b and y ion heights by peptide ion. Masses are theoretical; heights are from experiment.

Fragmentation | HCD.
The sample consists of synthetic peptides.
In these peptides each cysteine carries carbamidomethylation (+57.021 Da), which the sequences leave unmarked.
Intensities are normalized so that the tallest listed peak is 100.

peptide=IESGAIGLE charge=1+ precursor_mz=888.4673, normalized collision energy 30
148.060 13 y1
243.134 24 b2
261.145 19 y2
318.166 13 y3
330.166 9 b3
387.187 15 b4
431.250 32 y4
458.225 100 b5
502.287 3 y5
559.309 2 y6
571.309 18 b6
628.330 36 b7
646.341 4 y7
741.414 8 b8

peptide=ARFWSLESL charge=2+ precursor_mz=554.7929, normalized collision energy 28
132.102 29 y1
219.134 70 y2
228.146 3 b2
348.177 4 y3
375.214 2 b3
381.208 2 b6(2+)
445.730 4 b7(2+)
489.246 5 b8(2+)
561.293 12 b4
648.325 21 b5
761.409 46 b6
890.452 100 b7
977.484 27 b8

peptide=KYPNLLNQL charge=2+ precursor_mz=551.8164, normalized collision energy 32
132.102 28 y1
260.160 16 y2
292.166 33 b2
308.676 4 b5(2+)
365.218 5 b6(2+)
374.203 13 y3
422.240 5 b7(2+)
503.261 27 b4
616.345 100 b5
729.429 55 b6
811.467 11 y7
843.472 32 b7
971.531 19 b8

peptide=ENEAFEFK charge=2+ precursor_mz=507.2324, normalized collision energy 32
147.113 29 y1
244.093 14 b2
285.650 2 y4(2+)
294.181 100 y2
373.135 3 b3
423.224 37 y3
570.292 95 y4
591.241 1 b5
641.329 55 y5
770.372 32 y6
884.415 7 y7

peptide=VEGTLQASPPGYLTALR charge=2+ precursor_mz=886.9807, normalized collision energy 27
175.119 3 y1
229.118 4 b2
286.140 2 b3
288.203 2 y2
359.240 2 y3
387.187 7 b4
460.288 3 y4
494.285 6 y9(2+)
500.271 6 b5
573.372 3 y5
628.330 8 b6
699.367 7 b7
736.435 1 y6
772.925 1 y15(2+)
786.399 8 b8
793.457 1 y7
890.509 8 y8
987.562 100 y9
1074.594 50 y10
1145.631 38 y11
1273.690 25 y12
1386.774 5 y13
1544.843 1 y15

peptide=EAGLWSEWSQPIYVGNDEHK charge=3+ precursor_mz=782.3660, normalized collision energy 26
147.113 7 y1
201.087 8 b2
258.108 27 b3
284.172 7 y2
350.156 2 y6(2+)
371.193 17 b4
399.691 3 y7(2+)
413.214 3 y3
481.222 9 y8(2+)
557.272 12 b5
586.291 53 y10(2+)
642.284 7 y5
650.320 7 y11(2+)
693.836 11 y12(2+)
699.306 55 y6
773.346 16 b7
786.876 25 y13(2+)
798.374 34 y7
851.397 16 y14(2+)
894.913 58 y15(2+)
959.426 7 b8
961.437 75 y8
987.953 69 y16(2+)
1044.495 3 y17(2+)
1073.005 11 y18(2+)
1074.521 10 y9
1171.574 100 y10
1174.516 13 b10
1299.633 7 y11
1386.665 10 y12

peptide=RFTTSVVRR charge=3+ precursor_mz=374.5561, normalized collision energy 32
175.119 100 y1
215.648 5 y3(2+)
265.182 4 y4(2+)
304.177 18 b2
308.698 6 y5(2+)
331.220 7 y2
359.222 9 y6(2+)
405.224 22 b3
409.746 21 y7(2+)
430.288 11 y3
474.275 10 b8(2+)
483.280 69 y8(2+)
506.272 17 b4
529.357 6 y4
593.304 36 b5
616.389 5 y5
692.373 10 b6
717.437 4 y6
791.441 7 b7
818.484 4 y7
965.553 3 y8

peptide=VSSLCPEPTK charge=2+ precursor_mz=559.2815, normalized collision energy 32
147.113 29 y1
187.108 42 b2
248.160 5 y2
274.140 3 b3
345.213 78 y3
366.173 16 y6(2+)
387.224 2 b4
422.715 4 y7(2+)
474.256 6 y4
509.747 2 y9(2+)
571.309 100 y5
644.307 1 b6
731.339 60 y6
844.423 22 y7
931.455 62 y8
1018.487 56 y9

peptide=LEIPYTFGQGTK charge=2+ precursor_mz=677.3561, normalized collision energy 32
147.113 3 y1
243.134 90 b2
305.182 3 y3
356.218 4 b3
433.241 2 y4
490.262 9 y5
499.751 38 y9(2+)
556.293 8 y10(2+)
637.330 11 y6
738.378 22 y7
901.441 14 y8
998.494 100 y9
1111.578 8 y10

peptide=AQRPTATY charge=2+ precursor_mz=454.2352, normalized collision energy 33
182.081 100 y1
200.103 4 b2
277.656 6 b5(2+)
283.129 38 y2
313.174 2 b6(2+)
356.204 54 b3
363.698 6 b7(2+)
453.257 3 b4
552.266 2 y5
554.305 35 b5
625.342 90 b6
708.367 37 y6
726.389 53 b7
836.426 2 y7